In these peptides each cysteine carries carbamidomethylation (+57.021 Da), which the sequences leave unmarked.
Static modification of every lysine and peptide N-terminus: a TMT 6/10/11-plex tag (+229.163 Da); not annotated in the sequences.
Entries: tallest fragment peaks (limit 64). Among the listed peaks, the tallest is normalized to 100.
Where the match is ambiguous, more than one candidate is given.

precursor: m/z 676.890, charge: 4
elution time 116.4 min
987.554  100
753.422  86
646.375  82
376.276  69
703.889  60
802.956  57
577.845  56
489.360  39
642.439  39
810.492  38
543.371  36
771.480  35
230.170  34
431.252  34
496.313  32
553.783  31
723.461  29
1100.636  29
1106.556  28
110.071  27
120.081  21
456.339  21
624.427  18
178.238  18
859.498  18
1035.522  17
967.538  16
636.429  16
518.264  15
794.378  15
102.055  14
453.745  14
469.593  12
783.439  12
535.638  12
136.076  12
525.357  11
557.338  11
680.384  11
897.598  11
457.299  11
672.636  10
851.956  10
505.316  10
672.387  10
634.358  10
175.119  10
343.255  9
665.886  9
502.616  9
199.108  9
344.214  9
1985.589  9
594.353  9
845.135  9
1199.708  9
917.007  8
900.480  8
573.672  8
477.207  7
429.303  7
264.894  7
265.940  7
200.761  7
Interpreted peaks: {"102.055": "Imm-E", "110.071": "Imm-H", "136.076": "Imm-Y", "230.170": "intact tag", "343.255": "b1+", "376.276": "y1+", "431.252": "y6+++", "456.339": "b2+", "469.593": "y7+++", "496.313": "y4++", "502.616": "y8+++", "505.316": "y2+", "525.357": "b3-H2O+", "535.638": "y9+++", "543.371": "b3+", "577.845": "y5++", "624.427": "b4-H2O+", "634.358": "y3+", "642.439": "b4+", "646.375": "y6++", "672.387": "p-H2O++++", "672.636": "p-NH3++++", "703.889": "y7++", "753.422": "y8++", "771.480": "b5+", "802.956": "y9++", "859.498": "y10++", "917.007": "y11++", "967.538": "y12++", "987.554": "b7+", "1100.636": "b8+", "1199.708": "b9+"}
Leading candidate: LISVETDIVVDHYKEEK
Estimated probability: 99%
Other contenders: nothing close
PTMs: only the fixed ones | Elemental formula: C114[13C]12H205N24[15N]3O37 | Monoisotopic mass: 2703.5303 Da | Matched intensity: 68% | Precursor neutral mass: 2703.531 Da

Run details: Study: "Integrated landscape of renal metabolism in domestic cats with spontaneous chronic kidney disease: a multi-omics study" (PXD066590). The biological source of the sample is Felis catus. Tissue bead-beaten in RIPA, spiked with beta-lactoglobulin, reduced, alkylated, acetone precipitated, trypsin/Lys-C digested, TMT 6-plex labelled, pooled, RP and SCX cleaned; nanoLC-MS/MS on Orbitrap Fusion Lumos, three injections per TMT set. The sample: material: kidney medulla. Proteolytic enzyme: trypsin. Analysis was carried out on Orbitrap Fusion Lumos.